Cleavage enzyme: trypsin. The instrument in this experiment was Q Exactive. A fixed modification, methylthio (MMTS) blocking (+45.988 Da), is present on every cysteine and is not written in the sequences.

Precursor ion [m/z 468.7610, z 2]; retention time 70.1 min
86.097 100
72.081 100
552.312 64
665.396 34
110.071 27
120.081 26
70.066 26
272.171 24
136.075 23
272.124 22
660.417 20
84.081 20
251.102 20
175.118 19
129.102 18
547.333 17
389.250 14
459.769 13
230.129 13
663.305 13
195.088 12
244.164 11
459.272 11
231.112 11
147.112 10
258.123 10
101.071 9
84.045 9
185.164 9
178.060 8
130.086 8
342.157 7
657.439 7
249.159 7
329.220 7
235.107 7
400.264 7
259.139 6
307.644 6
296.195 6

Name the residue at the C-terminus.
Arginine, symbol R.

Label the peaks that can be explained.
175.118 y1 +R
389.250 y3 +IT
552.312 y4 +Y
665.396 y5 +I
272.124 b3 +GDV
259.139 y2-17
72.081 immonium V
86.097 immonium L/I
136.075 immonium Y

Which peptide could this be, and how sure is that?
GDVIYITR
ID confidence: confident

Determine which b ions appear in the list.
b3.

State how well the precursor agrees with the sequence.
From the calculated m/z, 468.7611, an error of -0.2 ppm follows.

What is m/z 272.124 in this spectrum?
m/z 272.124 is assigned as b3, that is, the first 3 residues (GDV), charge 1+.